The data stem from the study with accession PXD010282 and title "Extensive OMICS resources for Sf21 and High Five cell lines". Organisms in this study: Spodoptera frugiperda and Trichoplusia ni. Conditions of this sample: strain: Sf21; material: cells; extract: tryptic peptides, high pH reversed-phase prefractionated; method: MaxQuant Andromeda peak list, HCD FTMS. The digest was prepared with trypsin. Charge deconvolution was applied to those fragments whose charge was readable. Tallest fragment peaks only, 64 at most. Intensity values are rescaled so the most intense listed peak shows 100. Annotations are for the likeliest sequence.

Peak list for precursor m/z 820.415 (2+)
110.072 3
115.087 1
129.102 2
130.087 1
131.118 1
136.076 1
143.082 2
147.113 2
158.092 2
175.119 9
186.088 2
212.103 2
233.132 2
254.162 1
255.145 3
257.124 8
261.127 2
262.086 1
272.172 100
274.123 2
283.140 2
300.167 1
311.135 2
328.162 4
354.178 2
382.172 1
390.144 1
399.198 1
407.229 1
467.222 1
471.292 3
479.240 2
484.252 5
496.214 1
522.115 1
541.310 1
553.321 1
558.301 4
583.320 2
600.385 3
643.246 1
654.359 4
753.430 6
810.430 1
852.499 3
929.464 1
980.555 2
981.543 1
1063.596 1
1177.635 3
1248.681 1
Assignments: y2 (272.172) | y1 (175.119) | b3 (257.124) | y7 (753.430) | y4 (484.252) | b4 (328.162) | y6 (654.359) | y11-CH4SO (1177.635) | y8 (852.499) | y2-NH3 (255.145) | AN internal (186.088) | y5 (583.320) | b2 (143.082) | b4-NH3 (311.135) | y1-NH3 (158.092) | y9 (980.555) | b5 (399.198) | y4-NH3 (467.222) | y2-H2O (254.162) | a4 (300.167) | NM[+15.9949]Q internal (390.144) | NM[+15.9949] internal (262.086) | b6-NH3 (496.214) | b7-NH3 (643.246) | y10-CH4SO (1063.596) | a2 (115.087) | b5-NH3 (382.172)
What it could be:
* AANAANM[+15.9949]QVVAVPDPR (high, 99%)
PTMs: oxidation on M7
Formula: C68H114N22O23S
Calculated mass: 1638.8148 Da
Share of listed intensity explained: 80%
Bonds covered: 12 of 15
Precursor neutral mass: 1638.815 Da
Stretches of unproven order: N6-M7, P13-D14